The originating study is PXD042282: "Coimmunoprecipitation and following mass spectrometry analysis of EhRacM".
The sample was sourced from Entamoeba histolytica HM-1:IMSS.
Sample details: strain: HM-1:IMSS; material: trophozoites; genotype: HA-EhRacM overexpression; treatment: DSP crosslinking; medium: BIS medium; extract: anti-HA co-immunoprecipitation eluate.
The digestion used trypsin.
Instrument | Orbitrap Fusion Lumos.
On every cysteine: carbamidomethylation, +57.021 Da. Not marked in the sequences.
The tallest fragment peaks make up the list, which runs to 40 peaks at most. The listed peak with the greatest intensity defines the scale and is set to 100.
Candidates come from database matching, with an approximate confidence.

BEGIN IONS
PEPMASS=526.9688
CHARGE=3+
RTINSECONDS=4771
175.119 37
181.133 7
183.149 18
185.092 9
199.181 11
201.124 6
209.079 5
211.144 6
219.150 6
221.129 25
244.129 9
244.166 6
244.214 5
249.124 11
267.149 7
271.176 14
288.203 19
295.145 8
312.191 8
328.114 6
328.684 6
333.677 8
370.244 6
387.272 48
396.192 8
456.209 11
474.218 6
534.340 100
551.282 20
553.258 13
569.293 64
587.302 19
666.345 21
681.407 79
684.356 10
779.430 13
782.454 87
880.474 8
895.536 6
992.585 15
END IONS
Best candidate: ETDKIPITFFVLR (confidence 0.99)
Modifications: none | Calculated monoisotopic mass: 1577.8817 Da | Bond coverage: 9 of 12 | Source protein: COP9 signalosome subunit, putative (EHI_068470, C4LU38) | Position in protein: 125-137 | Species: Entamoeba histolytica
Peak annotations: 175.119 is y1, 288.203 is y2, 387.272 is y3, 534.340 is y4, 681.407 is y5, 782.454 is y6, 895.536 is y7, 992.585 is y8, 474.218 is b4, 587.302 is b5, 684.356 is b6, 271.176 is y2-17, 370.244 is y3-17, 328.114 is b3-18, 456.209 is b4-18, 569.293 is b5-18, 666.345 is b6-18, 333.677 is b6-18^2+, 779.430 is b7-18, 880.474 is b8-18, 183.149 is IP-28 internal, 211.144 is IP internal, 221.129 is TF-28 internal, 244.129 is DK internal, 249.124 is TF internal, 267.149 is FF-28 internal, 295.145 is FF internal, 312.191 is PIT internal, 396.192 is TFF internal